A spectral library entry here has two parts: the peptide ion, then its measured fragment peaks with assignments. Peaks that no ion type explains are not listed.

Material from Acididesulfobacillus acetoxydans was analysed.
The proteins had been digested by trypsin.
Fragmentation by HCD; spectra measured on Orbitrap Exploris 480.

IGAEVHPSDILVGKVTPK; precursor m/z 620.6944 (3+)
Mz = 102.056 | RelativeIntensity = 6 | annotation = imm. E
Mz = 110.072 | RelativeIntensity = 17 | annotation = imm. H
Mz = 129.103 | RelativeIntensity = 18 | annotation = y1-H2O+
Mz = 143.119 | RelativeIntensity = 7 | annotation = a2+
Mz = 147.114 | RelativeIntensity = 8 | annotation = y1+
Mz = 171.114 | RelativeIntensity = 23 | annotation = b2+
Mz = 235.120 | RelativeIntensity = 7 | annotation = int HP
Mz = 237.135 | RelativeIntensity = 7 | annotation = int VH
Mz = 242.151 | RelativeIntensity = 9 | annotation = b3+
Mz = 244.167 | RelativeIntensity = 35 | annotation = y2+
Mz = 300.159 | RelativeIntensity = 8 | annotation = int AEV
Mz = 343.199 | RelativeIntensity = 21 | annotation = a4+
Mz = 345.215 | RelativeIntensity = 15 | annotation = y3+
Mz = 357.179 | RelativeIntensity = 15 | annotation = int GAEV
Mz = 364.739 | RelativeIntensity = 11 | annotation = y7++
Mz = 371.194 | RelativeIntensity = 34 | annotation = b4+
Mz = 386.244 | RelativeIntensity = 7 | annotation = int GKVT
Mz = 421.279 | RelativeIntensity = 8 | annotation = y8++
Mz = 442.271 | RelativeIntensity = 11 | annotation = a5+
Mz = 453.722 | RelativeIntensity = 9 | annotation = b9++
Mz = 470.264 | RelativeIntensity = 9 | annotation = b5+
Mz = 510.268 | RelativeIntensity = 8 | annotation = b10++
Mz = 563.993 | RelativeIntensity = 8 | annotation = y16+++
Mz = 564.328 | RelativeIntensity = 9 | annotation = y16+++ iso1
Mz = 583.003 | RelativeIntensity = 13 | annotation = y17+++
Mz = 607.322 | RelativeIntensity = 18 | annotation = b6+
Mz = 627.381 | RelativeIntensity = 28 | annotation = y12++
Mz = 629.401 | RelativeIntensity = 56 | annotation = y6+
Mz = 686.901 | RelativeIntensity = 16 | annotation = y13-H2O++
Mz = 695.912 | RelativeIntensity = 27 | annotation = y13++
Mz = 728.471 | RelativeIntensity = 38 | annotation = y7+
Mz = 745.448 | RelativeIntensity = 8 | annotation = y14++
Mz = 809.974 | RelativeIntensity = 9 | annotation = y15++
Mz = 841.552 | RelativeIntensity = 14 | annotation = y8+
Mz = 845.487 | RelativeIntensity = 18 | annotation = y16++
Mz = 864.990 | RelativeIntensity = 7 | annotation = y17-H2O++
Mz = 873.997 | RelativeIntensity = 100 | annotation = y17++
Mz = 906.436 | RelativeIntensity = 30 | annotation = b9+
Mz = 1019.521 | RelativeIntensity = 43 | annotation = b10+
Mz = 1132.609 | RelativeIntensity = 20 | annotation = b11+
Mz = 1253.753 | RelativeIntensity = 50 | annotation = y12+
Match confidence: confident, 99%